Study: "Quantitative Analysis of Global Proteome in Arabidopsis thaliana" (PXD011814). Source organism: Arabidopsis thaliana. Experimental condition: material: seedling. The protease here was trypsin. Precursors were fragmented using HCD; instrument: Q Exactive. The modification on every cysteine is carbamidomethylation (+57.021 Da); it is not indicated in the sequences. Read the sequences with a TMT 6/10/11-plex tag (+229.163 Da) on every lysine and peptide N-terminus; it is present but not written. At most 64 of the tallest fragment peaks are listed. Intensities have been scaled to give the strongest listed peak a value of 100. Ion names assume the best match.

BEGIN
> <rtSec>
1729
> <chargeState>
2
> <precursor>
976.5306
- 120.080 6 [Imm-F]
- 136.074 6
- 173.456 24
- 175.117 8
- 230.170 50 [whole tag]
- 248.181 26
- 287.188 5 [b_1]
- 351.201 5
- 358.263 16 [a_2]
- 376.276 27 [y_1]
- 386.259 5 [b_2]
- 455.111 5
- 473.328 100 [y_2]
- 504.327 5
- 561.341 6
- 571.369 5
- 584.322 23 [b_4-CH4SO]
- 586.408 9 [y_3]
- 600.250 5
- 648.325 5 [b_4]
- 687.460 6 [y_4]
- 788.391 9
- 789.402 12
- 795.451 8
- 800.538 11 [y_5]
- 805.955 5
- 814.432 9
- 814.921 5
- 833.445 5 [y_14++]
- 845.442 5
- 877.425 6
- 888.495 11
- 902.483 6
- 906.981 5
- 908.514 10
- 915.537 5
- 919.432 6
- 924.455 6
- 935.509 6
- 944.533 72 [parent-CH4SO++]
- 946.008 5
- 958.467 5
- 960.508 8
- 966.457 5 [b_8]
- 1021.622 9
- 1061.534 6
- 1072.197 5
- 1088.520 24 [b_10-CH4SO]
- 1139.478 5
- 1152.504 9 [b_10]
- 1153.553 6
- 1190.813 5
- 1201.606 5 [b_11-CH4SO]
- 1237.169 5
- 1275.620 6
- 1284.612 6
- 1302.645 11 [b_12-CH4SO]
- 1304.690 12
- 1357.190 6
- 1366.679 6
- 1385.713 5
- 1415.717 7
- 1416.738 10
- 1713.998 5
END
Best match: GVM[Oxidation]DGFGGADLTIPK [99%]
Mods: oxidation on M3
Calculated monoisotopic mass: 1951.0490 Da
Share of listed intensity explained: 54%
Bond coverage: 9 of 14
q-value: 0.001
Neutral mass: 1951.047 Da
Stretches of unproven order: M3-D4, G5-G8, A9-D10